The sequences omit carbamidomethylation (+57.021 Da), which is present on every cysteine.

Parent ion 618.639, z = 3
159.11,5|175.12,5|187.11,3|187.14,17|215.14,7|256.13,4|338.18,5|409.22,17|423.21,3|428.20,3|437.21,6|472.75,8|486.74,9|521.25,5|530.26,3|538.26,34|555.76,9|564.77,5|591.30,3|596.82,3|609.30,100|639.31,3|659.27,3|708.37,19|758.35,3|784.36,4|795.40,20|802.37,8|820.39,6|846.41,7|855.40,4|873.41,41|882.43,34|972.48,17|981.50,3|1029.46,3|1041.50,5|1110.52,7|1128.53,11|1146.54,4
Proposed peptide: TLAEHSYAVSSVAEAYR - confident
PTMs: none
Formula: C81H124N22O28
Calculated monoisotopic mass: 1852.8955 Da
Share of listed intensity explained: 88%
Measured neutral mass: 1852.895 Da
Stretches of unproven order: T1-L2, A3-S6
Interpreted peaks:
159.11,5 <int(VS-CO)>|175.12,5 <y1>|187.11,3 <int(VS)>|187.14,17 <a2>|215.14,7 <b2>|256.13,4 <none>|338.18,5 <y2>|409.22,17 <y3>|423.21,3 <none>|428.20,3 <b8-H2O++>|437.21,6 <b8++>|472.75,8 <none>|486.74,9 <b9++>|521.25,5 <b10-H2O++>|530.26,3 <b10++>|538.26,34 <y4>|555.76,9 <none>|564.77,5 <b11-H2O++>|591.30,3 <none>|596.82,3 <none>|609.30,100 <y5>|639.31,3 <b6>|659.27,3 <none>|708.37,19 <y6>|758.35,3 <none>|784.36,4 <b7-H2O>|795.40,20 <y7>|802.37,8 <b7>|820.39,6 <y15++>|846.41,7 <none>|855.40,4 <b8-H2O>|873.41,41 <b8>|882.43,34 <y8>|972.48,17 <b9>|981.50,3 <y9>|1029.46,3 <none>|1041.50,5 <b10-H2O>|1110.52,7 <none>|1128.53,11 <b11-H2O>|1146.54,4 <b11>

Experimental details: Sample conditions: run type: standard. Fragmentation was done with HCD. These are synthetic peptides, not a digest.